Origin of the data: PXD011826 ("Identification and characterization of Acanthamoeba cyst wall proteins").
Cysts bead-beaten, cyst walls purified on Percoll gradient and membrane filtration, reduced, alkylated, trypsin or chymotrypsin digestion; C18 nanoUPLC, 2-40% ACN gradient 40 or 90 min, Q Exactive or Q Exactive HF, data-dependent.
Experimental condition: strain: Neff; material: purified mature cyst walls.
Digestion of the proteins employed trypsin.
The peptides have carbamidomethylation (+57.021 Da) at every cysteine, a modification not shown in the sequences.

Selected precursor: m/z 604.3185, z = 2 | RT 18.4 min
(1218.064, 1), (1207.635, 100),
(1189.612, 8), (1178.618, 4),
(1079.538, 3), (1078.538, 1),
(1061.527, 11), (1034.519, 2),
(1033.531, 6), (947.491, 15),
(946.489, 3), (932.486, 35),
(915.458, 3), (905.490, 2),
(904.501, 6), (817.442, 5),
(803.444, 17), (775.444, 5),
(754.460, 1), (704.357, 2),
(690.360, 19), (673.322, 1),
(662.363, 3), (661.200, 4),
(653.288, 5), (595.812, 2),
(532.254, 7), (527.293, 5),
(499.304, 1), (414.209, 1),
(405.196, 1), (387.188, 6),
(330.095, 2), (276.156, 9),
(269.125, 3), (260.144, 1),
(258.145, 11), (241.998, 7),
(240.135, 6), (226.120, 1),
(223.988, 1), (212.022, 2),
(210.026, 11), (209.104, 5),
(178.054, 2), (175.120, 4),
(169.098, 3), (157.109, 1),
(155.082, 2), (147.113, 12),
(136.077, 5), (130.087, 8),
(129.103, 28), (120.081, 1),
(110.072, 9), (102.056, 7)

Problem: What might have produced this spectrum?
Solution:
1. RQELYLEEK	0.99

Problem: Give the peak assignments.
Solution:
102.056,imm E
129.103,y1-H2O
130.087,y1-NH3
136.077,imm Y
147.113,y1
258.145,y2-H2O
276.156,y2
387.188,y3-H2O
405.196,y3
414.209,b3
527.293,b4
595.812,precursor-NH3++
662.363,a5
673.322,b5-NH3
690.360,b5
775.444,a6
803.444,b6
915.458,b7-NH3
932.486,b7
1033.531,y8-H2O
1034.519,y8-NH3
1061.527,b8
1207.635,precursor

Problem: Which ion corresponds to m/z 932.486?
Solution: The annotation at m/z 932.486 is b7, which stands for the first 7 residues (RQELYLE), charge 1+.